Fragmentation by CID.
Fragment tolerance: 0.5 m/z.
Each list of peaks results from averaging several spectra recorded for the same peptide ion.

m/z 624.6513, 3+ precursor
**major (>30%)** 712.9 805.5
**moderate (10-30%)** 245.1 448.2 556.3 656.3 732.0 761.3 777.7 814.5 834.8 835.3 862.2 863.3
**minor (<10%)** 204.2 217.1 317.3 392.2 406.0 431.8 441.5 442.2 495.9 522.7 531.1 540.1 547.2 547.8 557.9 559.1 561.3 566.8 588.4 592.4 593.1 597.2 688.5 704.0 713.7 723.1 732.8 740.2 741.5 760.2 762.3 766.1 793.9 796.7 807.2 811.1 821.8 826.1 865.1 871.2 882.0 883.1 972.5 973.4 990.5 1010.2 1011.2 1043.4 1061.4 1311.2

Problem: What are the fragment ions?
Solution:
mz,ion
204.2,y2
448.2,y4
561.3,y5
761.3,y7
431.8,y8 2+
990.5,y9
495.9,y9 2+
1061.4,y10
531.1,y10 2+
566.8,y11 2+
814.5,y15 2+
245.1,b2
392.2,b3
593.1,b5
740.2,b6
811.1,b7
441.5,b8 2+
556.3,b10 2+
656.3,b12 2+
712.9,b13 2+
834.8,b15 2+
732.0,y14-H2O 2+
805.5,y15-H2O 2+
217.1,a2
862.2,y8 or y16-H2O 2+
762.3,y7 M+1

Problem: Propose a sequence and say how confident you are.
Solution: MLFSNFAAQTEALMLGK
ID confidence: firm, 99%

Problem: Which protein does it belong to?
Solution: Glucose-6-phosphate isomerase (pgi1, P78917), residues 429 to 445.